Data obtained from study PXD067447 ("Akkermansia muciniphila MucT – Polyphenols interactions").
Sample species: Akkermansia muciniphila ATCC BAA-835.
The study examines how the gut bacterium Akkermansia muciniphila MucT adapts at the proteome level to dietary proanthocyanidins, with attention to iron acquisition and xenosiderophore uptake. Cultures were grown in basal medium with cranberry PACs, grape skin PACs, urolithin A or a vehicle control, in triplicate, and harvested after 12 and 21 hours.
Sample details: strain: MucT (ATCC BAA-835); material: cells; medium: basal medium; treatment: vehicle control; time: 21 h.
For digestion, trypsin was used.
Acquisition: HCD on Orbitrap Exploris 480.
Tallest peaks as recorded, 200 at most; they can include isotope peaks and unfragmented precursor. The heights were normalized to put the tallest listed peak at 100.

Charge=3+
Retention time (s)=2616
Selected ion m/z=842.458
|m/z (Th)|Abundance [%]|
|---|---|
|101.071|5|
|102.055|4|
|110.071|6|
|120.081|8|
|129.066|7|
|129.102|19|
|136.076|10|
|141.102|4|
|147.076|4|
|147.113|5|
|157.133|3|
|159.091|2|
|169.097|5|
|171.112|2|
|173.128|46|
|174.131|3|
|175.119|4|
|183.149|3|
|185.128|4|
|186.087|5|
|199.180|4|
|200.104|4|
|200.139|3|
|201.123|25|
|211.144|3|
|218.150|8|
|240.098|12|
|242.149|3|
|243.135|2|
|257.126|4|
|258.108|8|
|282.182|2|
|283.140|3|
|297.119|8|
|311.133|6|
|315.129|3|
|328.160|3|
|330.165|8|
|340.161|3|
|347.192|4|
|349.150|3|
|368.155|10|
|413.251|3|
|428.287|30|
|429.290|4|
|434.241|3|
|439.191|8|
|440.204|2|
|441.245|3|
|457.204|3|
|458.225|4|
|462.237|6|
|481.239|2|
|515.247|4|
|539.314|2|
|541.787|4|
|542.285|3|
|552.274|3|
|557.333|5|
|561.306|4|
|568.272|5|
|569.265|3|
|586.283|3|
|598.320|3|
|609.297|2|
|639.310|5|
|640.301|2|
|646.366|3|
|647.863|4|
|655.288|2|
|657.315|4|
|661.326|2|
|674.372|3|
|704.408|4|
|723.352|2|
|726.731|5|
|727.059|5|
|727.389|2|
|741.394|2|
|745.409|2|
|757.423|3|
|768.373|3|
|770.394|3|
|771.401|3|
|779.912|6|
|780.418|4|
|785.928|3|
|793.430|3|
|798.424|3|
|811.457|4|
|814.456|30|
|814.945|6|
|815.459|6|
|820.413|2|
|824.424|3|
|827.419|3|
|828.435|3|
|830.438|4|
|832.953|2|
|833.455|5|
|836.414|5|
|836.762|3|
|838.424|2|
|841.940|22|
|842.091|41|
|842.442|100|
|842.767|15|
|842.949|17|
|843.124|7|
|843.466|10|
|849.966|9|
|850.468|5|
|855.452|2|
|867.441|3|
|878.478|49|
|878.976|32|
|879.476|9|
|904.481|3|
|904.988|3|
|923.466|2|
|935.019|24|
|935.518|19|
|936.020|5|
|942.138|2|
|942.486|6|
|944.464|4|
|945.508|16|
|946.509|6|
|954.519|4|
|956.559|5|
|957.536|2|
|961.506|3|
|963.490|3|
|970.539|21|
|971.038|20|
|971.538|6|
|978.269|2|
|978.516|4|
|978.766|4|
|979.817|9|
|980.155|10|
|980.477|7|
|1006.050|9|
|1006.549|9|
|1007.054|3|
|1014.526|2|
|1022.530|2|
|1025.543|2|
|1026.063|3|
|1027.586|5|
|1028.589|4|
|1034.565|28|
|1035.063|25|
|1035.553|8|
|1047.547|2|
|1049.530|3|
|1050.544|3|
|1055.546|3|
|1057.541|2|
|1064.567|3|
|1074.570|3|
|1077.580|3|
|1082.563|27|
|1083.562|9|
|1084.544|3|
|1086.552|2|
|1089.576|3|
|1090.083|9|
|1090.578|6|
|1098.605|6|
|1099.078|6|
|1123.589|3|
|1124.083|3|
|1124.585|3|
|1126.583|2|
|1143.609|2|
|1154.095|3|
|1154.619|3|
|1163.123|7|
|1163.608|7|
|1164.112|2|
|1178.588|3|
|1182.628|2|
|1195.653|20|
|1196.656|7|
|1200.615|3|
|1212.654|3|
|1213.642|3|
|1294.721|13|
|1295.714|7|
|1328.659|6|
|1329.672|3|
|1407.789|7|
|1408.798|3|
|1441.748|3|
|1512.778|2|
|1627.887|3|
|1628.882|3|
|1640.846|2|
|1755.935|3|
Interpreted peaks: [(147.113, "y1"), (218.150, "y2"), (428.287, "y4"), (557.333, "y5"), (945.508, "y9"), (1082.563, "y10"), (541.787, "y10++"), (1195.653, "y11"), (1294.721, "y12"), (647.863, "y12++"), (1407.789, "y13"), (704.408, "y13++"), (785.928, "y14++"), (1627.887, "y15"), (849.966, "y16++"), (1755.935, "y17"), (878.478, "y17++"), (935.019, "y18++"), (970.539, "y19++"), (1006.050, "y20++"), (1034.565, "y21++"), (1098.605, "y22++"), (1163.123, "y23++"), (201.123, "b2"), (330.165, "b3"), (458.225, "b4"), (515.247, "b5"), (586.283, "b6"), (657.315, "b7"), (827.419, "b9"), (1049.530, "b21++"), (129.102, "y1-H2O"), (200.139, "y2-H2O"), (539.314, "y5-H2O"), (1064.567, "y10-H2O"), (1026.063, "y21-NH3++"), (1090.083, "y22-NH3++"), (568.272, "b6-H2O"), (639.310, "b7-H2O"), (640.301, "b7-NH3"), (173.128, "a2"), (129.066, "internal GA"), (157.133, "internal AL-CO"), (171.112, "internal LG"), (183.149, "internal PL-CO"), (185.128, "internal AL"), (186.087, "internal QG"), (200.104, "internal GAA"), (211.144, "internal PL"), (240.098, "internal EQ-H2O"), (242.149, "internal ALG"), (243.135, "internal IE"), (257.126, "internal QGA"), (258.108, "internal EQ"), (282.182, "internal PLA"), (297.119, "internal EQG-H2O"), (315.129, "internal EQG"), (328.160, "internal QGAA"), (349.150, "internal GAGY"), (101.071, "Imm-Q"), (102.055, "Imm-E"), (110.071, "Imm-H"), (136.076, "Imm-Y"), (174.131, "a2 iso1"), (429.290, "y4 iso1"), (542.285, "y10++ iso1"), (850.468, "y16++ iso1"), (878.976, "y17++ iso1"), (879.476, "y17++ iso2"), (935.518, "y18++ iso1"), (936.020, "y18++ iso2"), (946.509, "y9 iso1"), (971.038, "y19++ iso1"), (971.538, "y19++ iso2"), (1006.549, "y20++ iso1"), (1007.054, "y20++ iso2"), (1035.063, "y21++ iso1"), (1083.562, "y10 iso1"), (1090.578, "y22-NH3++ iso1"), (1196.656, "y11 iso1"), (1295.714, "y12 iso1"), (1408.798, "y13 iso1"), (1628.882, "y15 iso1")]
Potential peptides:
* SIEQGAALGAGYIVLHMGTVEPLAK (strong, 90%)
Mods: none
Explained intensity: 54%
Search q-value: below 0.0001